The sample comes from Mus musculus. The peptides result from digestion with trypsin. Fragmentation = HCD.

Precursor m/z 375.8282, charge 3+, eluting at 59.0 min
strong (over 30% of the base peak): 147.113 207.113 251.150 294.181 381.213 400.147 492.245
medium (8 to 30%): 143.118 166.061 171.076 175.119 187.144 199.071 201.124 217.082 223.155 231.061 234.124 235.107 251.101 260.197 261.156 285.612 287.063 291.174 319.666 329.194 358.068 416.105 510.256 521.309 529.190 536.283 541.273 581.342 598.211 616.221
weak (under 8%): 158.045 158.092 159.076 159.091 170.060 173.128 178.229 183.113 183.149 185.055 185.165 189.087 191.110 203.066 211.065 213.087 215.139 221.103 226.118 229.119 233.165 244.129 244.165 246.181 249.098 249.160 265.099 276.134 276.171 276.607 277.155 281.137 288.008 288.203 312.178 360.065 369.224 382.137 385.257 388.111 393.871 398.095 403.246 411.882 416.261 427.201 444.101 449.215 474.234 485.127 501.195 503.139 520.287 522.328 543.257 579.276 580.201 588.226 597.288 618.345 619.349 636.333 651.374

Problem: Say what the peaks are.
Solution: 147.113 y1 +K | 294.181 y2 +F | 381.213 y3 +S | 191.110 y3++ | 510.256 y4 +E | 597.288 y5 +S | 251.150 b2 +LH | 400.147 b3 +C[Methylthio] | 529.190 b4 +E | 265.099 b4++ | 616.221 b5 +S | 276.171 y2-H2O | 277.155 y2-NH3 | 492.245 y4-H2O | 579.276 y5-H2O | 382.137 b3-H2O | 598.211 b5-H2O | 223.155 a2 | 501.195 a4 | 588.226 a5 | 189.087 internal ES-CO | 199.071 internal ES-H2O | 207.113 internal SF-CO | 217.082 internal ES | 235.107 internal SF | 287.063 internal HC[Methylthio] | 398.095 internal HC[Methylthio]E-H2O | 416.105 internal HC[Methylthio]E | 503.139 internal HC[Methylthio]ES

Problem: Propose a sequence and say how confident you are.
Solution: LHC[Methylthio]ESESFK
Assignment confidence: almost certain
Alternatives: none

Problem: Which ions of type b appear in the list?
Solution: b2, b3, b4 and b5.

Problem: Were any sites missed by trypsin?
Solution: Zero.

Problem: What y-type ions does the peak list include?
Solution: y1, y2, y3, y4 and y5.

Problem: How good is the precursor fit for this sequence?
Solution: -0.3 ppm, based on a calculated m/z of 375.8283.